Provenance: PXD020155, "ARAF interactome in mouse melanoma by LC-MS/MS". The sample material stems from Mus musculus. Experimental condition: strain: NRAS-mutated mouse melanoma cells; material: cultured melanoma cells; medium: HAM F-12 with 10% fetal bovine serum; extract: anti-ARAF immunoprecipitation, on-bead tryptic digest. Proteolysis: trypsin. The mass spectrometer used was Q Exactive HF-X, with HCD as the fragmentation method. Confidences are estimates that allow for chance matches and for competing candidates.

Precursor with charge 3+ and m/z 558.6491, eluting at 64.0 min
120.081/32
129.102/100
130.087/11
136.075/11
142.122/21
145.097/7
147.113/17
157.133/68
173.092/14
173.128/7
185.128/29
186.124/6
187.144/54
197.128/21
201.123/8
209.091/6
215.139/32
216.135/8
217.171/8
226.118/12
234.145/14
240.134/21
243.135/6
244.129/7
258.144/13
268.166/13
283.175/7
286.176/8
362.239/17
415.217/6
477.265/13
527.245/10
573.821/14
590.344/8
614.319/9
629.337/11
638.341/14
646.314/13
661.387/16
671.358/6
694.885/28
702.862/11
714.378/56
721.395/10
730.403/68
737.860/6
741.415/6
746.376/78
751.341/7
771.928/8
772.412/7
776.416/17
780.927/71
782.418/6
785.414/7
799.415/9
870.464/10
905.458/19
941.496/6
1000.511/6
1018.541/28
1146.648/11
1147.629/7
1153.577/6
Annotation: [(129.102, "y1-18"), (130.087, "y1-17"), (145.097, "internal TA-28"), (147.113, "y1"), (157.133, "internal AL-28"), (173.092, "internal TA"), (185.128, "internal AL"), (187.144, "a2"), (197.128, "b2-18"), (215.139, "b2"), (216.135, "y2-18"), (234.145, "y2"), (240.134, "internal EK-18"), (243.135, "internal LE"), (244.129, "internal DK"), (258.144, "internal EK"), (268.166, "b3-18"), (286.176, "b3"), (362.239, "y3"), (415.217, "internal TALE"), (477.265, "y4"), (573.821, "y10^2"), (590.344, "y5"), (629.337, "y11-18^2"), (638.341, "y11^2"), (661.387, "y6"), (694.885, "y12^2"), (721.395, "y13-18^2"), (730.403, "y13^2"), (771.928, "y14-18^2"), (772.412, "y14-17^2"), (776.416, "y7"), (780.927, "y14^2"), (905.458, "y8"), (1018.541, "y9")]
Interpretation: ITALEKLEDALDKSK - 0.99
Modified residues: none | Share of listed intensity explained: 67% | Backbone bonds with an ion: 14 of 14 | Protein: Filamin A-interacting protein 1-like (Filip1l, Q6P6L0) | Position in protein: 422-436 | Measured neutral mass: 1672.925 Da | Residues whose order the peaks leave open: none